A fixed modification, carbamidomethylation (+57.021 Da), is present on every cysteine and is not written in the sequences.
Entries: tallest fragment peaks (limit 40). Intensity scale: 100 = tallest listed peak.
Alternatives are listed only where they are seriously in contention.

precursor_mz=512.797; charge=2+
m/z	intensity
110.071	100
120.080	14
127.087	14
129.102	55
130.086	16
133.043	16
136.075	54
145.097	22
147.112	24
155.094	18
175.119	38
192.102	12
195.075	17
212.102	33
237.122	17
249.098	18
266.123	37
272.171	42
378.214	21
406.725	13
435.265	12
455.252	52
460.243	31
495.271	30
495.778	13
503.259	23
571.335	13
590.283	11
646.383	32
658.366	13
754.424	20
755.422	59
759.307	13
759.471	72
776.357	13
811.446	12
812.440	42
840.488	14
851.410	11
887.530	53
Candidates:
* HQIGSTLIR (confidence 99%)
Formula: C44H77N15O13 | Theoretical neutral mass: 1023.5825 Da | Matched intensity: 32% | Cleavages seen: 4 of 8 | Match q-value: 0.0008 | Precursor neutral mass: 1023.579 Da | Order not fixed by the main ion series: G4-I8
Fragment annotation:
imm(H)	110.071
y1	175.119
b2-NH3	249.098
b2	266.123
y8-H2O++	435.265
y6	646.383
y7	759.471
y8	887.530

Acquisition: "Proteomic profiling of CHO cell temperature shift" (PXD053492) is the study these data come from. Biological source: Cricetulus griseus. Conditions of this sample: strain: CHO-K1 (monoclonal antibody producing); material: cells; medium: SFM-II; treatment: temperature shift to 31 °C. The peptides come from proteins digested with trypsin. Instrument = Orbitrap Eclipse; fragmentation = HCD.